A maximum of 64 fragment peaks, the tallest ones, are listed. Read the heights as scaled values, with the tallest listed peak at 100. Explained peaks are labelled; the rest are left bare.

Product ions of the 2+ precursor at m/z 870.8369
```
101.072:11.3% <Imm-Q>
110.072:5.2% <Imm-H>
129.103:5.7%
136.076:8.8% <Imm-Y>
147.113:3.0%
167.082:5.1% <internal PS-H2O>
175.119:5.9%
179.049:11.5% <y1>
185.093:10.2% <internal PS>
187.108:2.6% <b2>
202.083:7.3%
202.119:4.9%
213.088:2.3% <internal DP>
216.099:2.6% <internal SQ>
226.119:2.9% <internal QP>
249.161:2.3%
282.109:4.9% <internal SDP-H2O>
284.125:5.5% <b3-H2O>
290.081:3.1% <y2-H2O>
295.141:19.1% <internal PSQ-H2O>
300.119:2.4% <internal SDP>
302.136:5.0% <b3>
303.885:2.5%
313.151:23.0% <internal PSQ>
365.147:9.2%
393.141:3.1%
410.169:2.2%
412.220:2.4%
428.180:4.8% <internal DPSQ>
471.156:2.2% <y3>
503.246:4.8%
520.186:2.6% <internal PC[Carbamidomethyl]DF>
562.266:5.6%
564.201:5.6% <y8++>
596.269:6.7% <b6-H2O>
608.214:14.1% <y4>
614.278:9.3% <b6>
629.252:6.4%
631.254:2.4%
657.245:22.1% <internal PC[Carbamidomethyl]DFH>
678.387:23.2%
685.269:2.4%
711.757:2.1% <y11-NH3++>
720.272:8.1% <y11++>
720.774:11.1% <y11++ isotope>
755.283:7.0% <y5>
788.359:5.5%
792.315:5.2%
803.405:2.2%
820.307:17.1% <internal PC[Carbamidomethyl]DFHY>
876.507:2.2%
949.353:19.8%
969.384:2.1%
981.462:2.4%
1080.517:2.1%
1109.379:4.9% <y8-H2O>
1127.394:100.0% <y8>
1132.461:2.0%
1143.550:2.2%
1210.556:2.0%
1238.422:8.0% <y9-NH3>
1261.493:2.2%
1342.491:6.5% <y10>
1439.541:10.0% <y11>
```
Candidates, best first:
1. VSDPSQPC[Carbamidomethyl]DFHYEC[Carbamidomethyl], probability 99%
Monoisotopic mass: 1739.6556 Da; Error: +2.1 ppm; From protein: Mucin-5B (MUC5B, Q9HC84); Organism: Homo sapiens

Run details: The specimen is from Homo sapiens. Experimental condition: material: stimulated saliva; extract: LysC and trypsin digest; method: nano-LC C18 reversed phase, Q Exactive HF, top12 DDA HCD. Tandem mass spectra were obtained by HCD.